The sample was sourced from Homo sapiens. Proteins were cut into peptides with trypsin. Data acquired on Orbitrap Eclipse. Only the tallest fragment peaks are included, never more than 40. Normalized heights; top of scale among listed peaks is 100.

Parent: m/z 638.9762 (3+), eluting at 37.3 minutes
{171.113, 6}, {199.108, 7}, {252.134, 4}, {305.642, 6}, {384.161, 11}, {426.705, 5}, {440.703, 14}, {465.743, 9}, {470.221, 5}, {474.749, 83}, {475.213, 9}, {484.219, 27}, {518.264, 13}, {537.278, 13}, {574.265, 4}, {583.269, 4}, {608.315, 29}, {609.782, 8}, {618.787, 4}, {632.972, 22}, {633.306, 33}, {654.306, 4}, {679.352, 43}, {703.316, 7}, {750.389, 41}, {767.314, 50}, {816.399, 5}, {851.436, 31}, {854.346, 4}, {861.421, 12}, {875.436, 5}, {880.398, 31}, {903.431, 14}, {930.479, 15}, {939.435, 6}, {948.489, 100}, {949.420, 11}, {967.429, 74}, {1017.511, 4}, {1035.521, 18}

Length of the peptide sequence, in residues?
A total of 17 residues.

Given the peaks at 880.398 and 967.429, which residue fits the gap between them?
Taking the difference yields 87.031, in agreement with serine (S), residue mass 87.032.

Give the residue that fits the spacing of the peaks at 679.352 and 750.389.
Gap of 71.037 observed, consistent with residue mass 71.037 for alanine (A).

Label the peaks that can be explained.
y9 948.489
y9 2+ 474.749
b8 967.429
b6 767.314
y6 679.352
y7 750.389
precursor-NH3 3+ 633.306
y8 851.436
b7 880.398
y5 608.315
b8 2+ 484.219
precursor-H2O 3+ 632.972
y10 1035.521
y9-H2O 930.479
b7 2+ 440.703
b8-CH4SO 903.431
y4 537.278
y10 2+ 518.264
b8-H2O 949.420
b6 2+ 384.161
b4 475.213
y9-H2O 2+ 465.743
b11-H2O 2+ 609.782
b6-CH4SO 703.316
internal PT 199.108
a8 939.435
internal PT-CO 171.113
b7-CH4SO 816.399
y16-H2O 2+ 875.436
b12 2+ 654.306
b11 2+ 618.787
y10-H2O 1017.511
b10-H2O 2+ 574.265
b10 2+ 583.269

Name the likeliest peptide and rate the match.
M(+15.99)RNGYELSPTAAANFTR [99%]